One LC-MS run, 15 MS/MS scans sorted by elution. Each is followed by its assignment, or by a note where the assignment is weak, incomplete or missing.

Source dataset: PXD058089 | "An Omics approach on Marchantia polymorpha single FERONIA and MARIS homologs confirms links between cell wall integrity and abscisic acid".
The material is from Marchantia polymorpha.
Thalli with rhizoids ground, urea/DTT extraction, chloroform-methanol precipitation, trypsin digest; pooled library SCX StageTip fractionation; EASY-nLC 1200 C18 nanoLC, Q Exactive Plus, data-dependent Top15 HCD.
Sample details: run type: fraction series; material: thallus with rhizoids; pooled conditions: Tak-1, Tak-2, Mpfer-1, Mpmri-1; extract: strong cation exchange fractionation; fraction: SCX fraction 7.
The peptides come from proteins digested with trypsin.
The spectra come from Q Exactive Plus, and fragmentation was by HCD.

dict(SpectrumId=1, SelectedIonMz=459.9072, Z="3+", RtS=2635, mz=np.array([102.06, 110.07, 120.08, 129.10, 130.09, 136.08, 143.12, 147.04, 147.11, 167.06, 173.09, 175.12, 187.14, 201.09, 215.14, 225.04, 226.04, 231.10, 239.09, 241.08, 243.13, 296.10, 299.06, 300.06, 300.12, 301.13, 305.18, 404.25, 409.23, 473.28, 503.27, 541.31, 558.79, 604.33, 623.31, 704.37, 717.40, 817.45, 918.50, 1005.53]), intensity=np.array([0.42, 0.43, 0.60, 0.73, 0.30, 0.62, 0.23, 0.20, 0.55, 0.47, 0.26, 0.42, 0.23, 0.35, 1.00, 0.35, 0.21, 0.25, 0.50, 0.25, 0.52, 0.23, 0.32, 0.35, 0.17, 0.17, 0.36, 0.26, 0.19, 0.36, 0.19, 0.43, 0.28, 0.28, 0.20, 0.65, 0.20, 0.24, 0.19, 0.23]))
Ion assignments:
  147.11 y1 +K
  305.18 y3 +SA
  404.25 y4 +V
  541.31 y5 +H
  704.37 y6 +Y
  817.45 y7 +L
  409.23 y7(2+)
  918.50 y8 +T
  1005.53 y9 +S
  503.27 y9(2+)
  243.13 b2 +IE
  129.10 y1-H2O
  130.09 y1-NH3
  558.79 y10-H2O(2+)
  623.31 y11-H2O(2+)
  215.14 a2
  301.13 int(YH)
  102.06 imm(E)
  110.07 imm(H)
  136.08 imm(Y)
Call: IEESTLYHVSAK with an M+1 precursor, 99%
Bonds covered: 9 of 11
Residues the ladder does not order: I1-E2, S10-A11

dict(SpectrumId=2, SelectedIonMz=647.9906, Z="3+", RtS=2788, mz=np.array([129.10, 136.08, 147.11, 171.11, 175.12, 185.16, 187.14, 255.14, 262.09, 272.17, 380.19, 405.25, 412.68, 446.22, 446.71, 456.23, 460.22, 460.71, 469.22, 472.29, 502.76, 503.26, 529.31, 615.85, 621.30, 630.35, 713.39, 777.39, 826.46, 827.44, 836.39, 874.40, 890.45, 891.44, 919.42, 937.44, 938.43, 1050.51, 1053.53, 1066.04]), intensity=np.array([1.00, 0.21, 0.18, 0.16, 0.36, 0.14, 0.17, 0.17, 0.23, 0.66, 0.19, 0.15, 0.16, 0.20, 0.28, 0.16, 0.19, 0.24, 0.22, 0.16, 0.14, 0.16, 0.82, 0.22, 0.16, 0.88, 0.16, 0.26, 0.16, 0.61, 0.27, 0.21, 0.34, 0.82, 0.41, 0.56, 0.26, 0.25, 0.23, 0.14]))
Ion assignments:
  175.12 y1 +R
  272.17 y2 +P
  472.29 y4 +TV
  529.31 y5 +G
  630.35 y6 +T
  777.39 y7 +M(ox)
  891.44 y8 +N
  446.22 y8(2+)
  502.76 y9(2+) +L
  621.30 b6
  836.39 b8 +TN
  937.44 b9 +T
  469.22 b9(2+)
  1050.51 b10 +L
  255.14 y2-NH3
  713.39 y7-CH4SO
  380.19 y7-H2O(2+)
  827.44 y8-CH4SO
  874.40 y8-NH3
  919.42 b9-H2O
  460.22 b9-H2O(2+)
  460.71 b9-NH3(2+)
  262.09 int(NM(ox))
  503.26 y9(2+) 13C
Call: LPSHADTNTLNM(ox)TGTVPR with an M+1 precursor, 99%
Bonds covered: 10 of 17
Residues the ladder does not order: L1-D6, T7-N8, T15-V16

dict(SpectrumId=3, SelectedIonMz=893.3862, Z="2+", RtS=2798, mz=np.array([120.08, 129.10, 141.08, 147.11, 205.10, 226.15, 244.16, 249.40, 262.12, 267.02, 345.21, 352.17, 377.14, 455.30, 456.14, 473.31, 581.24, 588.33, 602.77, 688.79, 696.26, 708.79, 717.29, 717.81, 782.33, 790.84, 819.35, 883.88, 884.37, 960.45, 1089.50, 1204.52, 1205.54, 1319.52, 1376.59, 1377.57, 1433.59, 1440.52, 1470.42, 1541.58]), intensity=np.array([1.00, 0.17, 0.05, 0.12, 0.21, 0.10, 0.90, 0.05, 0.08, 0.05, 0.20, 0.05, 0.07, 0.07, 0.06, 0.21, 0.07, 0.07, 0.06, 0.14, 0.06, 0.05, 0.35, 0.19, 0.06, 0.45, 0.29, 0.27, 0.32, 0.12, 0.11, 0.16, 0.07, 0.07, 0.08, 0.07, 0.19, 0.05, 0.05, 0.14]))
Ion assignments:
  147.11 y1 +K
  244.16 y2 +P
  345.21 y3 +T
  473.31 y4 +K
  588.33 y5 +D
  960.45 y8 +NEE
  1089.50 y9 +E
  1204.52 y10 +D
  602.77 y10(2+)
  1376.59 y12 +GD
  688.79 y12(2+)
  1433.59 y13 +G
  717.29 y13(2+)
  790.84 y14(2+) +F
  819.35 y15(2+) +G
  205.10 b2 +FG
  352.17 b3 +F
  581.24 b6 +GGD
  696.26 b7 +D
  1541.58 b14
  129.10 y1-H2O
  226.15 y2-H2O
  455.30 y4-H2O
  708.79 y13-NH3(2+)
  782.33 y14-NH3(2+)
  883.88 parent-H2O(2+)
  884.37 parent-NH3(2+)
  262.12 int(GFG)
  377.14 int(FGGD)
  120.08 imm(F)
Call: FGFGGDDENEEDKTPK with an M+1 precursor, 99%
Bonds covered: 12 of 15
Residues the ladder does not order: G5-D6, N9-E11

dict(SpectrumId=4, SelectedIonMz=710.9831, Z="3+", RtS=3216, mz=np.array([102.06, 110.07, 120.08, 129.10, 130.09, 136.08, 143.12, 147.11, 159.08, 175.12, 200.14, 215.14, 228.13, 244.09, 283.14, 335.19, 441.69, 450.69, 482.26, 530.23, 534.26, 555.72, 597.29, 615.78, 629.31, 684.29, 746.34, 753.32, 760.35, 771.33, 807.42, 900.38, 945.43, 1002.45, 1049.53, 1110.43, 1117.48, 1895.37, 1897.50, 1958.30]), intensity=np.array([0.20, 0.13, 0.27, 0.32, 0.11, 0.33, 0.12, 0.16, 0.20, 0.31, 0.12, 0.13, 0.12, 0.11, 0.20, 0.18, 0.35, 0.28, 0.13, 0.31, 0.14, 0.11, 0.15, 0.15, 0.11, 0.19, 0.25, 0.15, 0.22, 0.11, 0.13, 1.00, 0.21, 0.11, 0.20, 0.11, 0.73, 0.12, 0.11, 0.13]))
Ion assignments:
  147.11 y1 +K
  335.19 y3 +TS
  482.26 y4 +F
  597.29 y5 +D
  760.35 y6 +Y
  945.43 y8 +GQ
  1002.45 y9 +G
  1117.48 y10 +N(deam)
  615.78 y11(2+) +I
  530.23 b6
  771.33 b9 +PGS
  900.38 b10 +E
  450.69 b10(2+)
  129.10 y1-H2O
  130.09 y1-NH3
  753.32 b9-H2O
  441.69 b10-H2O(2+)
  102.06 imm(E)
  120.08 imm(F)
  136.08 imm(Y)
Call: GRGGDSPGSEIN(deam)GGQYDFTSK with an M+1 precursor, 90%
Bonds covered: 11 of 20
From protein: Serine/threonine-protein phosphatase 2A 55 kDa regulatory subunit B (AXG93_1054s1300, A0A176WPA0)
Residues the ladder does not order: G1-S6, P7-S9, G14-Q15, T19-S20

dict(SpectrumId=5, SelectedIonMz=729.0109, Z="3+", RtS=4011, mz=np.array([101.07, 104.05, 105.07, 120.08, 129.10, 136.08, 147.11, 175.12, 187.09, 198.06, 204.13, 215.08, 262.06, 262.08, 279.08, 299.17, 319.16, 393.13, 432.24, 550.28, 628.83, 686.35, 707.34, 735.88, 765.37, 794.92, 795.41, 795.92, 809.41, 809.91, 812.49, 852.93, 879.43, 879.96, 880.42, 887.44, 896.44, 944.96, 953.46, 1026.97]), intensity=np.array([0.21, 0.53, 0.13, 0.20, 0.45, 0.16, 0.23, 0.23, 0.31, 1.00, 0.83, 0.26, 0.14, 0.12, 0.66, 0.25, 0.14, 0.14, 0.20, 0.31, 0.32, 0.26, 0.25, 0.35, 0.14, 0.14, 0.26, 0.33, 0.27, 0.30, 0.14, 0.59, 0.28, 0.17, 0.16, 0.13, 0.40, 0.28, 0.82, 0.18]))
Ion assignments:
  147.11 y1 +K
  204.13 y2 +G
  319.16 y3 +D
  432.24 y4 +L
  628.83 y11(2+)
  686.35 y12(2+) +D
  735.88 y13(2+) +V
  809.41 y14(2+) +F
  852.93 y15(2+) +S
  896.44 y16(2+) +S
  953.46 y17(2+) +N
  279.08 b2 +MM(ox)
  393.13 b3 +N
  129.10 y1-H2O
  887.44 y16-H2O(2+)
  944.96 y17-NH3(2+)
  215.08 b2-CH4SO
  707.34 parent-CH4SO(3+)
  262.08 int(M(ox)N)
  101.07 imm(Q)
  104.05 imm(M)
  120.08 imm(F)
  809.91 y14(2+) 13C
Call: MM(ox)NSSFVDLQRPQSDLDGK with an M+1 precursor, 80%; or M(ox)MNSSFVDLQRPQSDLDGK with an M+1 precursor, 20%

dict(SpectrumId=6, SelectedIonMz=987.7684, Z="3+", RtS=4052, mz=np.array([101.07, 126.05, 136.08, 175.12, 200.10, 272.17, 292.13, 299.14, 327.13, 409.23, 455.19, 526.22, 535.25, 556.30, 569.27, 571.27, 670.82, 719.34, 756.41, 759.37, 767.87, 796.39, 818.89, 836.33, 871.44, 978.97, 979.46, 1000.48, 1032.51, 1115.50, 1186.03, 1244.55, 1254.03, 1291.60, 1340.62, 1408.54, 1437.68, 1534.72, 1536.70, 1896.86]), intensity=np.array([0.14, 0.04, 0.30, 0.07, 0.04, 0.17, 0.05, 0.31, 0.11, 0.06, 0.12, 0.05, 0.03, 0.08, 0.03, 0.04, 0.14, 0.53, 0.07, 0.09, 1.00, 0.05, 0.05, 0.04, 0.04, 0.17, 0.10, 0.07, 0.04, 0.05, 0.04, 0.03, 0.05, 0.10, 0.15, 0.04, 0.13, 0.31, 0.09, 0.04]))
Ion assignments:
  175.12 y1 +R
  272.17 y2 +P
  409.23 y3 +H
  556.30 y4 +F
  756.41 y6 +TV
  871.44 y7 +D
  1000.48 y8 +E
  1115.50 y9 +D
  1340.62 y11 +PQ
  670.82 y11(2+)
  1437.68 y12 +P
  719.34 y12(2+)
  1534.72 y13 +P
  767.87 y13(2+)
  327.13 b2 +YY
  455.19 b3 +Q
  526.22 b4 +A
  1408.54 b13-NH3
  299.14 a2
  200.10 int(QA)
  292.13 int(YQ)
  535.25 int(PPPQD)
  101.07 imm(Q)
  136.08 imm(Y)
Call: YYQAGSSEM(ox)YGATPPPQDEDTVFHPR with an M+2 precursor, 99%
Bonds covered: 14 of 25
Residues the ladder does not order: G5-T13, P16-Q17, T21-V22

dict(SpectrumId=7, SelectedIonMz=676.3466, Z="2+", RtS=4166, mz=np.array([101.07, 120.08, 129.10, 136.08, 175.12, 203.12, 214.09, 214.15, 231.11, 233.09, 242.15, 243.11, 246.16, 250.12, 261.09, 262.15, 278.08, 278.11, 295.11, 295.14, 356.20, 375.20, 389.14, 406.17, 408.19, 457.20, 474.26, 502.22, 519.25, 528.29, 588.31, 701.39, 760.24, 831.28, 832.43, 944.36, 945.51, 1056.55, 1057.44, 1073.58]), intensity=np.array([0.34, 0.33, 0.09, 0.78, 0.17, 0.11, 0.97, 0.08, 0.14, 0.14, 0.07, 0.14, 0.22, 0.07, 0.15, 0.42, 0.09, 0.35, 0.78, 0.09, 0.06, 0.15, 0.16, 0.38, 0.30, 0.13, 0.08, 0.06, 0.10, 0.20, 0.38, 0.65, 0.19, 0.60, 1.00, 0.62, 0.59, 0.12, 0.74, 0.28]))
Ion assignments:
  175.12 y1 +R
  246.16 y2 +A
  375.20 y3 +E
  474.26 y4 +V
  588.31 y5 +N
  701.39 y6 +L
  832.43 y7 +M
  945.51 y8 +L
  1073.58 y9 +Q
  278.11 b2 +YN
  406.17 b3 +Q
  519.25 b4 +L
  1056.55 y9-NH3
  528.29 y9-H2O(2+)
  261.09 b2-NH3
  389.14 b3-NH3
  502.22 b4-NH3
  250.12 a2
  214.15 int(QL-CO)
  242.15 int(QL)
  243.11 int(NQ)
  101.07 imm(Q)
  136.08 imm(Y)
Call: YNQLMLNVEAR with an M+1 precursor, 99%
Bonds covered: 9 of 10
Residues the ladder does not order: Y1-N2

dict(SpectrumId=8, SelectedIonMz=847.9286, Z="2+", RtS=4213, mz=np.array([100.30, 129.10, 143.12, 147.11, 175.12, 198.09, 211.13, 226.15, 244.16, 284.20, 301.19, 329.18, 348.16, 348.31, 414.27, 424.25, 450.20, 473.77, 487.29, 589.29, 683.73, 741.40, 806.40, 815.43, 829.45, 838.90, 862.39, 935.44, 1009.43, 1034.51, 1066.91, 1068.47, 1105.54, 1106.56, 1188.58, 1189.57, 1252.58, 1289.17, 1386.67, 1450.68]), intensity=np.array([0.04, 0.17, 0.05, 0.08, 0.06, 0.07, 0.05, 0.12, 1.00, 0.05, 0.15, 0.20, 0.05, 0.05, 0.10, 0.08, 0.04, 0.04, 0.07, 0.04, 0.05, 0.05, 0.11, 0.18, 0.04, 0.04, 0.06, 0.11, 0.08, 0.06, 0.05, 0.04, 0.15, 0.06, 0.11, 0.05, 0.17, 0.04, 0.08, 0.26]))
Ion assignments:
  147.11 y1 +K
  244.16 y2 +P
  487.29 y4 +KD
  806.40 y7 +FGD
  935.44 y8 +E
  1034.51 y9 +V
  1105.54 y10 +A
  1252.58 y11 +M(ox)
  329.18 b4
  589.29 b6 +IM(ox)
  1450.68 b14
  129.10 y1-H2O
  226.15 y2-H2O
  1188.58 y11-CH4SO
  198.09 b3-H2O
  424.25 b5-H2O
  741.40 b8-H2O
  301.19 a4
  815.43 parent-CH4SO(2+)
  838.90 parent-NH3(2+)
  284.20 int(GLI)
Call: GTGLIM(ox)AVEFGDKDPK with an M+1 precursor, 99%
Bonds covered: 9 of 15
Residues the ladder does not order: G1-L4, F10-D12, K13-D14

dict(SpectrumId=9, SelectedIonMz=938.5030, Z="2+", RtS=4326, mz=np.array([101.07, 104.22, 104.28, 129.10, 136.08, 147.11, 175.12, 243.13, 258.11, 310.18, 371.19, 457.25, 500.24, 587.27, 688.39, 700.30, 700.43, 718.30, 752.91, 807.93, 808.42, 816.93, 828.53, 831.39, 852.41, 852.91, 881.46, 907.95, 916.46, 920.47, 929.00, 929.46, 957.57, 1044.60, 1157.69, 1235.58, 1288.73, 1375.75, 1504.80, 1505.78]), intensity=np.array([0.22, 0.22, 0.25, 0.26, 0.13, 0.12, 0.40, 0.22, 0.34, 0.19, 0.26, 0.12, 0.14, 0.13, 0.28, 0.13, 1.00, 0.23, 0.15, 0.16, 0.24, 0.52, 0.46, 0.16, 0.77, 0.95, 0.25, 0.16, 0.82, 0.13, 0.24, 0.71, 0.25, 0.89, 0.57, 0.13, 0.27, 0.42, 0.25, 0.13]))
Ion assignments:
  175.12 y1 +R
  700.43 y6
  828.53 y7 +K
  957.57 y8 +E
  1044.60 y9 +S
  1157.69 y10 +L
  1288.73 y11 +M
  1375.75 y12 +S
  688.39 y12(2+)
  1504.80 y13 +E
  752.91 y13(2+)
  816.93 y14(2+) +Q
  881.46 y15(2+) +E
  243.13 b2 +IE
  371.19 b3 +Q
  500.24 b4 +E
  587.27 b5 +S
  718.30 b6 +M
  831.39 b7 +L
  807.93 y14-H2O(2+)
  808.42 y14-NH3(2+)
  700.30 b6-H2O
  929.00 parent-H2O(2+)
  258.11 int(EQ)
  101.07 imm(Q)
Call: IEQESMLSEKPTTLLR with an M+1 precursor, 99%
Bonds covered: 11 of 15
From protein: coproporphyrinogen oxidase (AXG93_1615s1590, A0A176VWI0)
Residues the ladder does not order: P11-L15

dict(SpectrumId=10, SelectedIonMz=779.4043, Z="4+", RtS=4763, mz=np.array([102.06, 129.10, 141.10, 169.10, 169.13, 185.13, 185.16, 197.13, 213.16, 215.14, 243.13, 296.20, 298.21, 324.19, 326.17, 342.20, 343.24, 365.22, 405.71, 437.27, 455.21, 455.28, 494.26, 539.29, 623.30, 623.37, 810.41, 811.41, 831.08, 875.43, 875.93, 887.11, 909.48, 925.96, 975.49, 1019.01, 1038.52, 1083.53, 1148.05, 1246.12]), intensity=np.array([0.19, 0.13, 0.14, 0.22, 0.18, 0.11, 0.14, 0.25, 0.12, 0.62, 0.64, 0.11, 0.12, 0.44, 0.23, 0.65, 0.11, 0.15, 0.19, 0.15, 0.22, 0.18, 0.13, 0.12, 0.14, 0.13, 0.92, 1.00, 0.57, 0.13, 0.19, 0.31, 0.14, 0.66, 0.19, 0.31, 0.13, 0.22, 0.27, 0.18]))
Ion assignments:
  539.29 y5
  810.41 y8 +PSS
  405.71 y8(2+)
  909.48 y9 +V
  1038.52 y10 +E
  875.43 y16(2+)
  925.96 y17(2+) +T
  975.49 y18(2+) +V
  1019.01 y19(2+) +S
  1083.53 y20(2+) +E
  1148.05 y21(2+) +E
  1246.12 y23(2+) +PV
  831.08 y23(3+)
  887.11 y25(3+) +PA
  243.13 b2 +EI
  342.20 b3 +V
  455.28 b4 +L
  623.37 b6 +PA
  129.10 y1-H2O
  324.19 b3-H2O
  437.27 b4-H2O
  102.06 a1
  215.14 a2
  141.10 int(PA-CO)
  169.10 int(PA)
  169.13 int(PV-CO)
  185.16 int(IV-CO)
  197.13 int(PV)
  213.16 int(IV)
  326.17 int(PVE)
  365.22 int(PAPV)
  455.21 int(PVEE)
  494.26 int(PAPVE)
  811.41 y8 13C
  875.93 y16(2+) 13C
Call: EIVLPAPVEESVTEPEVEKEVPSSPTHGK with an M+1 precursor, 99%
Bonds covered: 14 of 28
From protein: Uncharacterized protein (MARPO_0081s0068, A0A2R6WKH0)
Residues the ladder does not order: E1-I2, P5-A6, P7-V8, E14-K19, P22-S24, P25-K29

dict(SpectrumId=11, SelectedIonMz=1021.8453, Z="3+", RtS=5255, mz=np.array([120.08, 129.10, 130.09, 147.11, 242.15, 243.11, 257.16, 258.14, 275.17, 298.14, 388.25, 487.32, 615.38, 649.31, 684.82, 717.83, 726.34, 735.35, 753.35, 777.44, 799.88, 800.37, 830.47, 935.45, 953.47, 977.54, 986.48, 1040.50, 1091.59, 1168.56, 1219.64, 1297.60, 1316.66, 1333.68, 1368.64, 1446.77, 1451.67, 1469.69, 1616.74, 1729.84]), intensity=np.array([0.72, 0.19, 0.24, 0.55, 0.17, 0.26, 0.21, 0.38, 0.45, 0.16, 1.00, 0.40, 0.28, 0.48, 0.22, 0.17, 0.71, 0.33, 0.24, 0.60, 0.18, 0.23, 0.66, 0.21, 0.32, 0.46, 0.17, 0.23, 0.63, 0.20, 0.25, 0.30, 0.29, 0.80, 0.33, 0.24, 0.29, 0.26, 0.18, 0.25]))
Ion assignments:
  147.11 y1 +K
  275.17 y2 +Q
  388.25 y3 +L
  487.32 y4 +V
  615.38 y5 +Q
  830.47 y7 +SQ
  977.54 y8 +F
  1091.59 y9 +N
  1219.64 y10 +Q
  1333.68 y11 +N
  1446.77 y12 +I
  753.35 b7
  953.47 b9 +SL
  1040.50 b10 +S
  1168.56 b11 +Q
  1297.60 b12 +E
  649.31 b12(2+)
  1368.64 b13 +A
  684.82 b13(2+)
  1469.69 b14 +T
  735.35 b14(2+)
  1616.74 b15 +F
  1729.84 b16 +I
  986.48 b18(2+) +NQ
  129.10 y1-H2O
  130.09 y1-NH3
  257.16 y2-H2O
  258.14 y2-NH3
  1316.66 y11-NH3
  298.14 b3-H2O
  935.45 b9-H2O
  1451.67 b14-H2O
  726.34 b14-H2O(2+)
  799.88 b15-H2O(2+)
  800.37 b15-NH3(2+)
  242.15 int(LQ)
  243.11 int(NQ)
  120.08 imm(F)
Call: DSINSVHSLSQEATFINQNFSQQVLQK with an M+1 precursor, 99%
Bonds covered: 18 of 26
From protein: Eukaryotic translation initiation factor 3 subunit D (AXG93_4794s1230, A0A176VGQ9)
Residues the ladder does not order: D1-H7, S8-L9, S21-Q22

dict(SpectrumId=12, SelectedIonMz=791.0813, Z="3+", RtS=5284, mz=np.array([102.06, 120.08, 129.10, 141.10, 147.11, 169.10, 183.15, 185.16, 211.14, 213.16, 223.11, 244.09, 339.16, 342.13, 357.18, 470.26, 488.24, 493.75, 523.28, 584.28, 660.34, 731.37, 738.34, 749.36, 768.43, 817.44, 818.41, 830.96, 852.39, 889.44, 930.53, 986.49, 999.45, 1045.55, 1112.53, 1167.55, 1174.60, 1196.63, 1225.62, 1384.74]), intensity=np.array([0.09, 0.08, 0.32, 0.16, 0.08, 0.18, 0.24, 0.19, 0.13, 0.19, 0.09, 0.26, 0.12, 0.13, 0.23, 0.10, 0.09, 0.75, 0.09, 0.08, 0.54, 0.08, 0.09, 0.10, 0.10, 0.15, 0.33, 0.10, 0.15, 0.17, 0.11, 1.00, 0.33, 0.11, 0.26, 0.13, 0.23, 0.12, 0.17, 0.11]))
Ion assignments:
  147.11 y1 +K
  660.34 y6
  731.37 y7 +A
  818.41 y8 +S
  889.44 y9 +A
  986.49 y10 +P
  493.75 y10(2+)
  1196.63 y12 +PL
  817.44 b7
  930.53 b8 +L
  1045.55 b9 +D
  523.28 b9(2+)
  1174.60 b10 +E
  1384.74 b12 +PL
  129.10 y1-H2O
  223.11 a2
  141.10 int(PA-CO)
  169.10 int(PA)
  183.15 int(PL-CO)
  211.14 int(PL)
  342.13 int(DEP)
  102.06 imm(E)
Call: SYKPLDILDEPLPASAPGMLDK with an M+1 precursor, 90%
Bonds covered: 10 of 21
Residues the ladder does not order: S1-I7, P11-L12, P17-D21

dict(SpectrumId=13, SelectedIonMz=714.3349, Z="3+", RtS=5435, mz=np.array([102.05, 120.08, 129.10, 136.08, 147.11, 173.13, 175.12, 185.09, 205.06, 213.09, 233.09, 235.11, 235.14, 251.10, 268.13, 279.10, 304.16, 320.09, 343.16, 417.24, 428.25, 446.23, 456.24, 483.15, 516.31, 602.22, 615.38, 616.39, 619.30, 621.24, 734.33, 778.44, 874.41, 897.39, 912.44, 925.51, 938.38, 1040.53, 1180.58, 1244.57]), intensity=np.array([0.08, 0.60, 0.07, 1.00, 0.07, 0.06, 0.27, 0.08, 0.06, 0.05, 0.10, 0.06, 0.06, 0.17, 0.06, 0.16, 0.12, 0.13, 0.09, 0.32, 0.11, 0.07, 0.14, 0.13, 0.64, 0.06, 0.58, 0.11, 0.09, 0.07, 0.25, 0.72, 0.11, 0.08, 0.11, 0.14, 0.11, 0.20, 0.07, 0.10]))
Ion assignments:
  175.12 y1 +R
  304.16 y2 +E
  417.24 y3 +L
  516.31 y4 +V
  615.38 y5 +V
  778.44 y6 +Y
  925.51 y7 +F
  1040.53 y8 +D
  279.10 b2 +YD
  621.24 b6
  734.33 b7 +I
  897.39 b8 +Y
  874.41 y15-H2O(2+)
  251.10 a2
  185.09 int(PS)
  205.06 int(GM(ox))
  213.09 int(DP)
  320.09 int(GM(ox)D)
  343.16 int(PSTG)
  456.24 int(PSTGI)
  483.15 int(YGM(ox)D)
  102.05 imm(E)
  120.08 imm(F)
  136.08 imm(Y)
Call: YDPSTGIYGM(ox)DFYVVLER, 99%
Error: +0.3 ppm
Bonds covered: 12 of 17
Residues the ladder does not order: Y1-D2, P3-G6, G9-M10

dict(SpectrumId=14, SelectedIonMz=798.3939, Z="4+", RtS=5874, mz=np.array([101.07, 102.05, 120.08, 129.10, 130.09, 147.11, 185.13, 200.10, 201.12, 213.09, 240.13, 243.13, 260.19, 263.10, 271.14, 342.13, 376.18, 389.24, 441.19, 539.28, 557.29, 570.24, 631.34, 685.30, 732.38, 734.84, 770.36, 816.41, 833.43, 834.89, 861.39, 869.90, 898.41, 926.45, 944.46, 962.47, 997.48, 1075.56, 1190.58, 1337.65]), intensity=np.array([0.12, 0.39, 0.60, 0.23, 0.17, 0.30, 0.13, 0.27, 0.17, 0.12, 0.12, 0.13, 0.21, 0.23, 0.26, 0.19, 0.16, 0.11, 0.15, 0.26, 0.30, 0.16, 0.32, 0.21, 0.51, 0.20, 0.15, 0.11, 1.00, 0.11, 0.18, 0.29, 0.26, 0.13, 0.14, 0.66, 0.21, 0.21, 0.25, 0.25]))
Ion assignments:
  147.11 y1 +K
  260.19 y2 +L
  389.24 y3 +E
  631.34 y5 +NQ
  732.38 y6 +T
  833.43 y7 +T
  962.47 y8 +E
  1075.56 y9 +L
  1190.58 y10 +D
  1337.65 y11 +F
  557.29 b5
  898.41 b8 +PDE
  997.48 b9 +V
  685.30 b12(2+) +EEN
  734.84 b13(2+) +V
  770.36 b14(2+) +A
  869.90 b16(2+) +QA
  926.45 b17(2+) +L
  129.10 y1-H2O
  130.09 y1-NH3
  816.41 y7-NH3
  944.46 y8-H2O
  240.13 b2-H2O
  539.28 b5-H2O
  376.18 b7-H2O(2+)
  441.19 b8-NH3(2+)
  861.39 b16-NH3(2+)
  102.05 a1
  185.13 int(AL)
  200.10 int(AQ)
  213.09 int(PD)
  243.13 int(LE)
  263.10 int(FD)
  271.14 int(AQA)
  342.13 int(EPD)
  570.24 int(PDEVE)
  101.07 imm(Q)
  120.08 imm(F)
Call: EKGLEPDEVEENVAQALFDLETTNQELK with an M+2 precursor, 99%
Bonds covered: 17 of 27
Residues the ladder does not order: E1-E5, P6-E8, E10-N12, Q15-A16, N24-Q25

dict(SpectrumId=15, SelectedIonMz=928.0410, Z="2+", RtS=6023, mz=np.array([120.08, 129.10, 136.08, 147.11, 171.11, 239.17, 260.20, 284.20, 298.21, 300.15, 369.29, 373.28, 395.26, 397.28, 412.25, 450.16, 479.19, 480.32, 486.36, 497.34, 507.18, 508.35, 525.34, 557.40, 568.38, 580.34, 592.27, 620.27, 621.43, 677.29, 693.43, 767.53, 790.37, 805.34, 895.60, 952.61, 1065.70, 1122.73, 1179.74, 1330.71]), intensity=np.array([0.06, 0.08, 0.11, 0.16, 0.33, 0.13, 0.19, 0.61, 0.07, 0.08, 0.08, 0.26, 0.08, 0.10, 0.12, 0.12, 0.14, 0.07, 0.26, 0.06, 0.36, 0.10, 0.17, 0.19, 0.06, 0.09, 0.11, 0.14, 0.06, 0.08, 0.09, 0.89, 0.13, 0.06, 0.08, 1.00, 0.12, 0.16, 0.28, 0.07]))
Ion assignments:
  147.11 y1 +K
  260.20 y2 +L
  373.28 y3 +L
  486.36 y4 +L
  557.40 y5 +A
  767.53 y7 +PL
  895.60 y8 +Q
  952.61 y9 +G
  1065.70 y10 +I
  1122.73 y11 +G
  1179.74 y12 +G
  171.11 b2 +VA
  284.20 b3 +L
  397.28 b4 +L
  525.34 b6 +GA
  790.37 b9 +C(triox)GG
  129.10 y1-H2O
  369.29 a4
  497.34 a6
  298.21 int(ALL)
  395.26 int(PLAL)
  508.35 int(PLALL)
  621.43 int(PLALLL)
Call: VALLGAC(triox)GGIGQPLALLLK, 90%
Error: +1.4 ppm
Bonds covered: 15 of 18
From protein: Malate dehydrogenase (AXG93_3384s1160, A0A176WH29)
Residues the ladder does not order: V1-A2, G5-A6, P13-L14